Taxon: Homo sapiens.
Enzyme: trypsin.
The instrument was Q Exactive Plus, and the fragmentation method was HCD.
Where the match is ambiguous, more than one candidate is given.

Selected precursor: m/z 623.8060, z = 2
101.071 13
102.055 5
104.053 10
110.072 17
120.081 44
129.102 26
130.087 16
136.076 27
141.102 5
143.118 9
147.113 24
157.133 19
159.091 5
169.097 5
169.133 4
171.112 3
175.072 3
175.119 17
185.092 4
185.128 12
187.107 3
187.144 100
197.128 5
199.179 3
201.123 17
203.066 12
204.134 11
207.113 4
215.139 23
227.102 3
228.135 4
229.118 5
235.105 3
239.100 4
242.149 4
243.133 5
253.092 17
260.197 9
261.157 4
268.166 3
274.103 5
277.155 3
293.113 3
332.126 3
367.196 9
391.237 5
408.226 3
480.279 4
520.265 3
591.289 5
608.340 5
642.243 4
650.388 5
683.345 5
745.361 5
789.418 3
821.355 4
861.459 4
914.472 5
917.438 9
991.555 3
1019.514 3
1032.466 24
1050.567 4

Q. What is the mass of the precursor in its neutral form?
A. The calculation (m/z − 1.00728) × 2 returns 1245.597 Da.

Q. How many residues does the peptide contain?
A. The peptide is 10 residues long.

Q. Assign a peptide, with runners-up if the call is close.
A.
1. TLDSFYEMLK (99%)

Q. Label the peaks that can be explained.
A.
m/z 102.055: E immonium
m/z 104.053: M immonium
m/z 120.081: F immonium
m/z 129.102: y_1-H2O
m/z 130.087: y_1-NH3
m/z 136.076: Y immonium
m/z 147.113: y_1
m/z 175.072: internal DS-CO
m/z 187.144: a_2
m/z 197.128: b_2-H2O
m/z 201.123: internal LD-CO
m/z 203.066: internal DS
m/z 215.139: b_2
m/z 229.118: internal LD
m/z 260.197: y_2
m/z 293.113: internal YE
m/z 391.237: y_3
m/z 683.345: y_5
m/z 917.438: y_7
m/z 1032.466: y_8

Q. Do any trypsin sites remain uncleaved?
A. It has none.

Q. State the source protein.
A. Inositol 1,4,5-trisphosphate receptor-interacting protein (ITPRIP, Q8IWB1), residues 516 to 525.

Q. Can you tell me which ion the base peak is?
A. The ion a_2 accounts for m/z 187.144: the first 2 residues (TL), charge 1+, minus CO.

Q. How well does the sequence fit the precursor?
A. The calculated m/z comes out at 623.8048, for an error of +1.9 ppm.